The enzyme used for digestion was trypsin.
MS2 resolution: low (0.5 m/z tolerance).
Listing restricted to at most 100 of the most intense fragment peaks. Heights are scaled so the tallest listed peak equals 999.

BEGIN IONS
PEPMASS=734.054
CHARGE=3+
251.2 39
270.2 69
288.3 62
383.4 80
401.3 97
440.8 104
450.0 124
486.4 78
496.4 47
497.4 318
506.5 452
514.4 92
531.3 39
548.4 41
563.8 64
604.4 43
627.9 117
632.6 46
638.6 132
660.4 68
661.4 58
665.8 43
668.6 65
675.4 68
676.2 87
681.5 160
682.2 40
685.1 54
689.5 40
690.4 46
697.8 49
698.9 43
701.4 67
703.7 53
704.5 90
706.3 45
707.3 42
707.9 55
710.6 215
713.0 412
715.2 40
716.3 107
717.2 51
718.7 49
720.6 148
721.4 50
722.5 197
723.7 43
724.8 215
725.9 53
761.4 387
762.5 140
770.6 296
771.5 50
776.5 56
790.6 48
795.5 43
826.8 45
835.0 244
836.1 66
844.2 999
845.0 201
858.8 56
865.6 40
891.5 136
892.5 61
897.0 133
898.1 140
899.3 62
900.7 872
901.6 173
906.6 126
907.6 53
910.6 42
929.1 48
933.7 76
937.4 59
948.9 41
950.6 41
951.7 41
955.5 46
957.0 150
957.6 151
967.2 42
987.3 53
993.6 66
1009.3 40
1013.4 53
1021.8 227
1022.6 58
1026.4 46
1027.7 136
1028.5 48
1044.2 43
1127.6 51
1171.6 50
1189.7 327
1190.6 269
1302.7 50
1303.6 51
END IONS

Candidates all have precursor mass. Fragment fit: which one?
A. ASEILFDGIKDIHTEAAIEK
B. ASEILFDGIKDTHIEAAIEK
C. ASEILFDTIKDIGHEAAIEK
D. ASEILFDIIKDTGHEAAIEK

Best fit: A

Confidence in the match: confident
Annotation:
ion	m/z
b3+	288.3
b4+	401.3
y8++	450.0
y9++	506.5
y5+	531.3
y10++	563.8
y11++	627.9
y17+++	638.6
y6+	660.4
y18+++	681.5
y19+++	710.6
y13++	713.0
b13++	720.6
y7+	761.4
y7+ iso1	762.5
y14++	770.6
b7+	776.5
y15++	844.2
y16-H2O++	891.5
y16++	900.7
b17++	906.6
y17++	957.0
y9-H2O+	993.6
y18++	1021.8
b19++	1027.7
b11+	1189.7
b11+ iso1	1190.6
b12+	1302.7
b12+ iso1	1303.6